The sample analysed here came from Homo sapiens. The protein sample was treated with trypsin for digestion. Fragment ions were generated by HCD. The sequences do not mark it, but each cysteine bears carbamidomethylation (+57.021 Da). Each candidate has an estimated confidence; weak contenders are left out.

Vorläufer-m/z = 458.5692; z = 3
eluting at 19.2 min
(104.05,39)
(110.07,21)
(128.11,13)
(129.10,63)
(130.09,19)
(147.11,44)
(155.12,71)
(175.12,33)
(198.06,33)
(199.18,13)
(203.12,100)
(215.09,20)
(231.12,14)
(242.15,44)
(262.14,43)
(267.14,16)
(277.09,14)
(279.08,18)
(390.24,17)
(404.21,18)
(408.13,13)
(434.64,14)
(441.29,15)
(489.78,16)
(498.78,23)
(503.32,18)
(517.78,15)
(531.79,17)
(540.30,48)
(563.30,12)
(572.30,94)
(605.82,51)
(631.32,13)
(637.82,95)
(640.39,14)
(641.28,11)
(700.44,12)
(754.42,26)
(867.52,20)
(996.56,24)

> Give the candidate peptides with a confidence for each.
VMM(+15.99)ELNHLKDK (99%)

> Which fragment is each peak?
imm M = 104.05, imm H = 110.07, y1-H2O = 129.10, y1-NH3 = 130.09, y1 = 147.11, a2 = 203.12, b2 = 231.12, y2 = 262.14, M(+15.99)E internal = 277.09, MM(+15.99) internal = 279.08, y3 = 390.24, y8-H2O++ = 489.78, y8++ = 498.78, y4 = 503.32, y9-CH4SO++ = 540.30, y9-H2O++ = 563.30, y9++ = 572.30, y10-CH4SO++ = 605.82, y10++ = 637.82, y5 = 640.39, y6 = 754.42, y7 = 867.52, y8 = 996.56

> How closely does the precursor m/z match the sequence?
The calculated m/z equals 458.5687; accordingly, the error equals +1.1 ppm.

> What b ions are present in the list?
b2.

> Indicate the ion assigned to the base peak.
Peak m/z 203.12 -> a2: the first 2 residues (VM), charge 1+, minus CO.